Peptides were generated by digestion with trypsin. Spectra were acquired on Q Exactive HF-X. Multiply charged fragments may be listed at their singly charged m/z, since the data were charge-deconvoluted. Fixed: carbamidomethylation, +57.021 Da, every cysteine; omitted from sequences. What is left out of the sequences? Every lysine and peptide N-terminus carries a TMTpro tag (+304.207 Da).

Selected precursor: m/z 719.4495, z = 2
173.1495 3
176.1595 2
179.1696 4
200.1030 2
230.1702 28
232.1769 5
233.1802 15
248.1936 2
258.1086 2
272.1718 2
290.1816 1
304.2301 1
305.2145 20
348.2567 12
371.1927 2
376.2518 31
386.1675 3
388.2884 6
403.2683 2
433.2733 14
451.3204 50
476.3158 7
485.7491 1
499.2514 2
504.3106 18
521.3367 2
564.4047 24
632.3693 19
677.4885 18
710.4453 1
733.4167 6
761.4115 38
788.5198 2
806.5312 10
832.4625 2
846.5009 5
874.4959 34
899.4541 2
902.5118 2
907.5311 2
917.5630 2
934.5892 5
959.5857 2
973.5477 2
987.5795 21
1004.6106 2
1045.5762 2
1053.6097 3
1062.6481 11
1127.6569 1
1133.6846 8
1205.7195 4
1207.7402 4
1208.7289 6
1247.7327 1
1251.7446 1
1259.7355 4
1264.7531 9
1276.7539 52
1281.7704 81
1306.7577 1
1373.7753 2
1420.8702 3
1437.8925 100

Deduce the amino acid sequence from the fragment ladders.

The 2+ precursor at m/z 719.4495 corresponds to a neutral mass of 1436.884 Da.

y ions, from the C-terminus, starting at water plus a proton (19.018):
y1 451.3204: +432.3026 = K(+304.21)
y2 564.4047: +113.0843 = L/I
y3 677.4885: +113.0838 = L/I
y4 806.5312: +129.0427 = E
y5 934.5892: +128.0580 = Q
y ion 1062.6481: +128.0589 = perhaps Q, or A + G (order unknown)
From the final y ion to the whole peptide (MH+): 375.24 = A with the terminal +304.21

b fragments, read from the N-terminus, starting with one proton (1.007):
b1 376.2518: +375.2445 = A with the terminal +304.21
b2 433.2733: +57.0215 = G
b3 504.3106: +71.0373 = A
b4 632.3693: +128.0587 = Q
b5 761.4115: +129.0422 = E
b6 874.4959: +113.0844 = L/I
b7 987.5795: +113.0836 = L/I
The gap from the last b ion to the whole peptide (MH+, less water) is 432.30, which corresponds to K(+304.21)

Match: AGAQELLK, calculated mass 1436.885 Da. Telling L from I takes more than these masses.

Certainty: 99%
Annotated peaks:
* 200.1030 = int. AQ
* 258.1086 = int. QE
* 305.2145 = whole tag
* 348.2567 = a1+
* 371.1927 = int. QEL
* 376.2518 = b1+
* 386.1675 = int. GAQE
* 433.2733 = b2+
* 451.3204 = y1+
* 476.3158 = a3+
* 504.3106 = b3+
* 564.4047 = y2+
* 632.3693 = b4+
* 677.4885 = y3+
* 710.4453 = p-H2O++
* 733.4167 = a5+
* 761.4115 = b5+
* 788.5198 = y4-H2O+
* 806.5312 = y4+
* 846.5009 = a6+
* 874.4959 = b6+
* 917.5630 = y5-NH3+
* 934.5892 = y5+
* 959.5857 = a7+
* 987.5795 = b7+
* 1062.6481 = y7+
* 1437.8925 = p+